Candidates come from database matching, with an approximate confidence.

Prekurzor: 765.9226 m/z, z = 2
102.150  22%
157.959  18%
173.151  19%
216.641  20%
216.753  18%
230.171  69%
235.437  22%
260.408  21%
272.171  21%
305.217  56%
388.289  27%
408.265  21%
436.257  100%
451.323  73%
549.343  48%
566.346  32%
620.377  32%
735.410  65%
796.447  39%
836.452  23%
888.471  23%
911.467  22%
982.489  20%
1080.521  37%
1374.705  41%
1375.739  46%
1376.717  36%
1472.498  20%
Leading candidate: [TMTpro]-MLADTEDK[TMTpro]
Reliability: almost certain, 99%
Runners-up: none
Theoretical neutral mass: 1529.8256 Da | Explained intensity: 57% | Cleavages seen: 7 of 7 | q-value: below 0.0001 | From protein: CAP-Gly domain-containing linker protein 1 (Clip1, Q922J3) | Organism: Mus musculus | Precursor neutral mass: 1529.831 Da
Interpreted peaks:
102.150  22% "?"
157.959  18% "?"
173.151  19% "?"
216.641  20% "?"
216.753  18% "?"
230.171  69% "?"
235.437  22% "?"
260.408  21% "?"
272.171  21% "?"
305.217  56% "cleaved tag"
388.289  27% "?"
408.265  21% "a(1)"
436.257  100% "b(1)"
451.323  73% "y(1)"
549.343  48% "b(2)"
566.346  32% "y(2)"
620.377  32% "b(3)"
735.410  65% "b(4)"
796.447  39% "y(4)"
836.452  23% "b(5)"
888.471  23% "?"
911.467  22% "y(5)"
982.489  20% "y(6)"
1080.521  37% "b(7)"
1374.705  41% "?"
1375.739  46% "?"
1376.717  36% "?"
1472.498  20% "?"

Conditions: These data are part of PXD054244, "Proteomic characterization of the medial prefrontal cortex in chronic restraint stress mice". The sample under study is from Mus musculus. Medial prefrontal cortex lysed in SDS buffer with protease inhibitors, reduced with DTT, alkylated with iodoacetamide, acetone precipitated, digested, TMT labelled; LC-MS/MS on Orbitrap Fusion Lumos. Sample conditions: material: medial prefrontal cortex. Enzyme used for proteolysis: trypsin. Tandem mass spectra were obtained on Orbitrap Fusion Lumos.